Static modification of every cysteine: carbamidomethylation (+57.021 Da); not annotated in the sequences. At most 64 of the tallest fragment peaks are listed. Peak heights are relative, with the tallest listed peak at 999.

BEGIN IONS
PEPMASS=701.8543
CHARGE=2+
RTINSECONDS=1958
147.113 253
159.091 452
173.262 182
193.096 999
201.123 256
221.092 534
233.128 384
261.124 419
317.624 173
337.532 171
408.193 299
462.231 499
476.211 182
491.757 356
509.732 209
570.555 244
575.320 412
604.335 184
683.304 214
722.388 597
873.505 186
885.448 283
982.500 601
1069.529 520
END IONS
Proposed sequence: GYISPYFINNSK
Confidence: very strong
PTMs: none; Calculated mass: 1401.6929 Da; Error: +0.8 ppm; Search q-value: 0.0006; Precursor neutral mass: 1401.694 Da; Order not fixed by the main ion series: G1-Y2, N9-S11
Ion assignments: 193.10 (a2); 982.50 (y8); 722.39 (y6); 221.09 (b2); 1069.53 (y9); 462.23 (y4); 261.12 (PY internal); 575.32 (y5); 233.13 (PY-CO internal); 491.76 (y8++); 408.19 (PYF internal); 885.45 (y7); 201.12 (IS internal); 147.11 (y1)

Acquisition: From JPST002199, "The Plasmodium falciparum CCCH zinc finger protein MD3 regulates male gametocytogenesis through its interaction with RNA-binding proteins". Proteins were digested with trypsin. The fragmentation method was HCD.